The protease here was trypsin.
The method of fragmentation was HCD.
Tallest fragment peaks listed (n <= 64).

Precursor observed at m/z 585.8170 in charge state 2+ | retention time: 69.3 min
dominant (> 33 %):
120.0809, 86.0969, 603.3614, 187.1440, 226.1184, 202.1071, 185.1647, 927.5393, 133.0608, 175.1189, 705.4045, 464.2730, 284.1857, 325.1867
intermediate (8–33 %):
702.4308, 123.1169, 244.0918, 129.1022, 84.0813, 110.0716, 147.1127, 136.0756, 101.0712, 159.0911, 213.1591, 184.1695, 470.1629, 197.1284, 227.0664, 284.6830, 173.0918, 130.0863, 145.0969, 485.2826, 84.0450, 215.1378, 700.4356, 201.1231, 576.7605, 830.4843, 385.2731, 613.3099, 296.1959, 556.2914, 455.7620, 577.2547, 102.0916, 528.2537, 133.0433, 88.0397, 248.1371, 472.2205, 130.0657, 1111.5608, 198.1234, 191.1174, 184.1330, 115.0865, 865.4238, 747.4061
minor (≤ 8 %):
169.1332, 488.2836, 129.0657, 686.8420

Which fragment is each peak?
y1+ (175.12); y5+ (603.36); y6+ (702.43); y7+ (830.48); y8+ (927.54); y8++ (464.27); b2+ (244.09); y8-NH3++ (455.76); b2-NH3+ (227.07); a1+ (88.04); int. PQV (325.19); Q-NH3 immonium (84.05); L/I immonium (86.10); Q immonium (101.07); F immonium (120.08)

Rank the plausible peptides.
DQPQVPAIFR (prob. 99%)

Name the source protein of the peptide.
Arylamine N-acetyltransferase 2 (Nat2, P50295), residues 142 to 151.